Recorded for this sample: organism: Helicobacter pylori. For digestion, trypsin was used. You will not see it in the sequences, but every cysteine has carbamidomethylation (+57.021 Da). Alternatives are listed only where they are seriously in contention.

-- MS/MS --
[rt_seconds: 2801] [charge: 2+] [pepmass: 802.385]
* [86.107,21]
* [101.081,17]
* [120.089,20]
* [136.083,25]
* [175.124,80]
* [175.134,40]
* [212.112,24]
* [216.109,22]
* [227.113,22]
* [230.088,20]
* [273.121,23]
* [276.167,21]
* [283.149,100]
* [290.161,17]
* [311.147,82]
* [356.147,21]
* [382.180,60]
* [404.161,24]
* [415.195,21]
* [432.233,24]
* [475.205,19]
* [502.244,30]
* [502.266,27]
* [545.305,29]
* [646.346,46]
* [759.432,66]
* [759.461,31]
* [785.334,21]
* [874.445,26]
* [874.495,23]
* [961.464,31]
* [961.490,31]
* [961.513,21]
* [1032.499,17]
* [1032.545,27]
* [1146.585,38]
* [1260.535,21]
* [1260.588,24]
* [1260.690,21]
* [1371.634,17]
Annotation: y6+ 759.432 | y5+ 646.346 | y10+ 1146.585 | y8+ 961.490 | y4+ 545.305 | y9+ 1032.545 | internal NAS 273.121 | y3-NH3+ 415.195 | y12-NH3+ 1371.634
Top candidate: NTQNNASDLTIQER 90%
Chemical formula: C63H106N22O27
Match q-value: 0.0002
Measured neutral mass: 1602.755 Da